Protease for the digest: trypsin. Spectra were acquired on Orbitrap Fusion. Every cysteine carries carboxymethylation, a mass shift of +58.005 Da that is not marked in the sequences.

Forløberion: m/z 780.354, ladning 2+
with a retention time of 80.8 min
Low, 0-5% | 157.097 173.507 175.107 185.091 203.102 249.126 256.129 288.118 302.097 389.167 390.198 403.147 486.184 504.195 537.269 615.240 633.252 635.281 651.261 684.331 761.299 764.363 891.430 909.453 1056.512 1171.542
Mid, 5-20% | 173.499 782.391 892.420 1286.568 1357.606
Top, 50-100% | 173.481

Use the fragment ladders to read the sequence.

The neutral mass is 1558.693 Da for the 2+ precursor at m/z 780.354.

The y ladder begins at 19.018 (water plus a proton) and is read from the C-terminus:
y? 390.198: +371.180 = a gap of unknown composition
y? 537.269: +147.071 = F
y? 684.331: +147.062 = F
y? 909.453: +225.122 = tentatively P + Q, order unknown
y? 1056.512: +147.059 = F
y? 1171.542: +115.030 = D
y? 1286.568: +115.026 = D
y? 1357.606: +71.038 = A
Interval from the last y ion to the full peptide (MH+): 202.09 = tentatively A + M, or T + T, order unknown

From the N-terminus, the b series, with one proton (1.007) as its origin:
b2 203.102: +202.095 = tentatively A + M, or T + T, order unknown
b? 389.167: +186.065 = tentatively W, or A + D, or E + G, order unknown
b? 504.195: +115.028 = D
b? 651.261: +147.066 = F

That gives [202.095 Da]ADDF[225.122 Da]FF[371.180 Da]; these steps do not settle the rest.

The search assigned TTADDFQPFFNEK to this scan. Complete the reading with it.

TT weighs 202.095, for the gap of 202.095.
QP weighs 225.111, for the gap of 225.122.
NEK weighs 371.180, for the gap of 371.180.
The peptide's calculated mass is 1558.694 Da.

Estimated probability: 0.99
Ion assignments: a2 = 175.107, b2-H2O = 185.091, b2 = 203.102, b3-H2O = 256.129, internal TAD = 288.118, internal ADD = 302.097, b4 = 389.167, y3 = 390.198, internal TADD = 403.147, b5-H2O = 486.184, b5 = 504.195, y4 = 537.269, b6-H2O = 633.252, y10-NH3 2+ = 635.281, b6 = 651.261, y5 = 684.331, y6-NH3 = 764.363, y7-H2O = 891.430, y7-NH3 = 892.420, y7 = 909.453, y8 = 1056.512, y9 = 1171.542, y10 = 1286.568, y11 = 1357.606